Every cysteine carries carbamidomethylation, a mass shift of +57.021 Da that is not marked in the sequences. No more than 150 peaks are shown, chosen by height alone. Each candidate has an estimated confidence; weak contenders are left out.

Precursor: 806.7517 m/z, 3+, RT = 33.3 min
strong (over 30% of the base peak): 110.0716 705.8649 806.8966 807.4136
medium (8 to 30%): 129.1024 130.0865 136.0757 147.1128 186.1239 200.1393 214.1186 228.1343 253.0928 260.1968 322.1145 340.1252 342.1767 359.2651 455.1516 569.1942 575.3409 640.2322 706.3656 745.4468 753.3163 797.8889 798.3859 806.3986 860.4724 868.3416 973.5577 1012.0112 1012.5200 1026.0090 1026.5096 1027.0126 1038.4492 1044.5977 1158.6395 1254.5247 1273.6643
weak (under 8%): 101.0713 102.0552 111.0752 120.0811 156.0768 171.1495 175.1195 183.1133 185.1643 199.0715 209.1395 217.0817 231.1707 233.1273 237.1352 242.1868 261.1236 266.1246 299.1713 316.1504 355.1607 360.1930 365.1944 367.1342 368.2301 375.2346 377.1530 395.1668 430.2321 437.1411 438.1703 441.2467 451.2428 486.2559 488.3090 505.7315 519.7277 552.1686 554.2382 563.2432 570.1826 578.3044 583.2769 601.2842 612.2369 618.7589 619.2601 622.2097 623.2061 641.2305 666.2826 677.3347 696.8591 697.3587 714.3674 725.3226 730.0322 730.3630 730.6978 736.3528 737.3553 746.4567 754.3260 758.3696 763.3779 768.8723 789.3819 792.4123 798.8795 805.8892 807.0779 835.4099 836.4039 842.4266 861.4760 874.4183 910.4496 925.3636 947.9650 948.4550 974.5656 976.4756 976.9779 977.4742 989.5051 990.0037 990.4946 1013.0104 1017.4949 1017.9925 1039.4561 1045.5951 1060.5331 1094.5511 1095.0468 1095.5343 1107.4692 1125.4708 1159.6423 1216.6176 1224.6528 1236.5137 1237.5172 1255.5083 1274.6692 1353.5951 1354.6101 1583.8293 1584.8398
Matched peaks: 101.07 = immonium Q, 102.06 = immonium E, 110.07 = immonium H, 111.08 = immonium H 13C, 120.08 = immonium F, 136.08 = immonium Y, 186.12 = a2, 214.12 = b2, 231.17 = y2, 342.18 = b3, 355.16 = int. QEP, 360.19 = int. PYV, 365.19 = int. QVH, 368.23 = y3, 395.17 = int. HQE, 441.25 = b4, 578.30 = b5, 792.41 = y14 2+, 807.41 = a7, 835.41 = b7, 947.97 = b16 2+, 976.48 = b17 2+, 976.98 = b17 2+ 13C, 977.47 = b17 2+ 13C2, 989.51 = y17 2+, 990.00 = y17 2+ 13C, 1017.49 = b18-NH3 2+, 1017.99 = b18-NH3 2+ 13C, 1026.01 = b18 2+, 1026.51 = b18 2+ 13C, 1027.01 = b18 2+ 13C2, 1094.55 = b19 2+, 1095.05 = b19 2+ 13C, 1095.53 = b9, 1224.65 = y11, 1583.83 = y14, 1584.84 = y14 13C
Proposed peptide: NVQVHQEPYVFNARPDGVHVI - 0.99
PTMs: none | Elemental formula: C109H164N32O31 | Calculated monoisotopic mass: 2417.2240 Da | Precursor mass error: +3.8 ppm | Bond coverage: 11 of 20 | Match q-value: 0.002 | Observed mass: 2417.233 Da | Termini: one end was not made by the enzyme

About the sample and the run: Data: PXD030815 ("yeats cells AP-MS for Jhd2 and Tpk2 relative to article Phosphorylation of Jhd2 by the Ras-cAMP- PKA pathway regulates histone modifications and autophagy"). The analysed material came from Saccharomyces cerevisiae. Sample details: material: affinity-purified protein complexes from cell lysate; medium: YPD rich medium; time: grown to OD600 1.0; extract: anti-FLAG or IgG bead affinity purification, on-bead trypsin digest. Protease for the digest: trypsin. Tandem mass spectra were obtained on Q Exactive HF by means of HCD fragmentation.